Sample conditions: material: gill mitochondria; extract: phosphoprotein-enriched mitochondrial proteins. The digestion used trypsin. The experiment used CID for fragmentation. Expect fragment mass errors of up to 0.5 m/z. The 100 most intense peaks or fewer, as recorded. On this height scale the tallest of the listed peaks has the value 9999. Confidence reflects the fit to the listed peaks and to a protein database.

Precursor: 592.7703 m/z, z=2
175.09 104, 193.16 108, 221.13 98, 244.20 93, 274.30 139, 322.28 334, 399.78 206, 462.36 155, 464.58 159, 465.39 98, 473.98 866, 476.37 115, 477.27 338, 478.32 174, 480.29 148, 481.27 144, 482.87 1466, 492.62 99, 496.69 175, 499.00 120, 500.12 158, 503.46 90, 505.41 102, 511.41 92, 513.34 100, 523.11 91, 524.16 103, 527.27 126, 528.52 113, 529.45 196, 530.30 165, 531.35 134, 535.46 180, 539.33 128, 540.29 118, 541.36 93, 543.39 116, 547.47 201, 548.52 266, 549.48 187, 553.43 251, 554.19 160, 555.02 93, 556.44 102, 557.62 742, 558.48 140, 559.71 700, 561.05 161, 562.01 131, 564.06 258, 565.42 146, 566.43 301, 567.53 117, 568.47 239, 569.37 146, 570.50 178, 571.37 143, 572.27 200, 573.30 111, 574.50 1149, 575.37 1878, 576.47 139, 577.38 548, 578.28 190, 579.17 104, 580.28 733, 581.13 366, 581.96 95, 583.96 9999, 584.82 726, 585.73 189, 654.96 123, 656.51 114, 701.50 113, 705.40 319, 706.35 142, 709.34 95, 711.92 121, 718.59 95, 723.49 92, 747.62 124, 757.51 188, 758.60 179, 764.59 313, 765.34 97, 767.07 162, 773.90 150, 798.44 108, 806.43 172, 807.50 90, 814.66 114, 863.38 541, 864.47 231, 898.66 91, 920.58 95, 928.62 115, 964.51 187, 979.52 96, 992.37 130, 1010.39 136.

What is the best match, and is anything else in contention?
GYTGTQC[Carbamidomethyl]E[Methyl]VR - probable

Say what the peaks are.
[(322.28, "b3"), (473.98, "y8-H2O 2+"), (482.87, "y8 2+"), (577.38, "y4"), (578.28, "y4 isotope"), (580.28, "a6"), (583.96, "p-H2O 2+"), (705.40, "y5"), (706.35, "y5 isotope"), (863.38, "y7"), (864.47, "y7 isotope")]

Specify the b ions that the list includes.
b3.

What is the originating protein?
Fibropellin-1 (A0A8W8JHD7), residues 3931 to 3940 (not unique: other genes encoding it, 1).

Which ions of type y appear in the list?
y4, y5, y7 and y8.

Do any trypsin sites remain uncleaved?
Missed cleavages: none.